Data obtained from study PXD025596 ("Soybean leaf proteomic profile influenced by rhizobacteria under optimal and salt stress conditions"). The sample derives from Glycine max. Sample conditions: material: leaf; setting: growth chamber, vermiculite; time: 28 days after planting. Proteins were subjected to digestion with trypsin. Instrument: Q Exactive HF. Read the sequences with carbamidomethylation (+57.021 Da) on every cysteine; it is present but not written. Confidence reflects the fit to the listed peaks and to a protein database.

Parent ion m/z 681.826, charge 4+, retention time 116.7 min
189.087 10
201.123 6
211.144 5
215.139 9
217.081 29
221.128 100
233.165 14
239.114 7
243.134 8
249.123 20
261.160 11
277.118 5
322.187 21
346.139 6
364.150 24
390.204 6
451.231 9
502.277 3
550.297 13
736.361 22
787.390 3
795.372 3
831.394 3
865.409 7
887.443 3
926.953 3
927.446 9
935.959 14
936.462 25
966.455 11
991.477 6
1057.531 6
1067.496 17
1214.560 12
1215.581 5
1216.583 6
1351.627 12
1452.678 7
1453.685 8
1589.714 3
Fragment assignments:
ion	m/z
internal SE-CO	189.087
internal PL	211.144
internal LE-CO	215.139
internal SE	217.081
a(2)	221.128
internal FL-CO	233.165
internal HT	239.114
internal LE	243.134
b(2)	249.123
internal FL	261.160
internal EF	277.118
y(2)	322.187
internal FSE-H2O	346.139
internal FSE	364.150
internal EFL	390.204
y(3)	451.231
y(4)	550.297
y(6)	736.361
y(13)++	795.372
y(7)	865.409
y(15)++	887.443
y(16)-H2O++	926.953
y(16)-NH3++	927.446
y(16)++	935.959
y(16)++ isotope	936.462
y(8)	966.455
y(17)-H2O++	991.477
y(9)	1067.496
y(10)	1214.560
y(11)	1351.627
y(12)	1452.678
y(12) isotope	1453.685
y(13)	1589.714
Proposed peptide: TFSEFLEPLAHTHFTTEGEVEFR
Posterior probability: 0.99
Modified residues: none
Formula: C125H178N30O39
Intensity explained: 93%
Bond coverage: 14 of 22
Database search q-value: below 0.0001
Neutral mass: 2723.275 Da
Residues whose order the peaks leave open: T1-F2, S3-E7, L9-A10, G18-E19, F22-R23